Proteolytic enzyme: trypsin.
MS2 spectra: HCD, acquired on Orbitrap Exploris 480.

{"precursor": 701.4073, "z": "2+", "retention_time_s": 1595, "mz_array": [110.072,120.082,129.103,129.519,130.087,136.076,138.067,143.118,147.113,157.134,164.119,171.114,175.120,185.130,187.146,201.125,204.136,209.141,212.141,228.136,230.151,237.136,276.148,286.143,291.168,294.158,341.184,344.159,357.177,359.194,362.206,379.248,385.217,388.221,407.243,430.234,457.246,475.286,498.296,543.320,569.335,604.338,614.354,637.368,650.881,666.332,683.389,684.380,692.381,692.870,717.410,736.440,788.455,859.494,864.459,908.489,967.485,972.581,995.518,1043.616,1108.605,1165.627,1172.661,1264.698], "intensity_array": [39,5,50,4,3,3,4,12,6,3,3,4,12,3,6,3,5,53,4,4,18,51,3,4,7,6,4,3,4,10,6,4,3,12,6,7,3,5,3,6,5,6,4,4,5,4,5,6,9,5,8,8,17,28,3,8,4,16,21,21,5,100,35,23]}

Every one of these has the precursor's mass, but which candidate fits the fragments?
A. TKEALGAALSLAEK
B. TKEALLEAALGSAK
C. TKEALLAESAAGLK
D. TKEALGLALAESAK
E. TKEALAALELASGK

Candidate E, TKEALAALELASGK. Looking at matched b and y ions, we get 10 for A, 12 for B, 10 for C, 10 for D and 18 for E.

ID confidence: near certain, 99%
Labelled peaks:
147.113  y1
204.136  y2
291.168  y3
362.206  y4
475.286  y5
604.338  y6
717.410  y7
788.455  y8
859.494  y9
972.581  y10
1043.616  y11
1172.661  y12
650.881  y13^2
230.151  b2
359.194  b3
430.234  b4
543.320  b5
614.354  b6
129.103  y1-18
130.087  y1-17
212.141  b2-18
341.184  b3-18
Probably mixed in: HVGLSGDVVYTVR, charge 2, m/z 701.38; its peaks: y1 175.120, b2 237.136, b3 294.158, b4 407.243, y5 637.368, y6 736.440, b9 864.459, y8 908.489, y9 995.518, y10 1108.605, y11 1165.627, y12 1264.698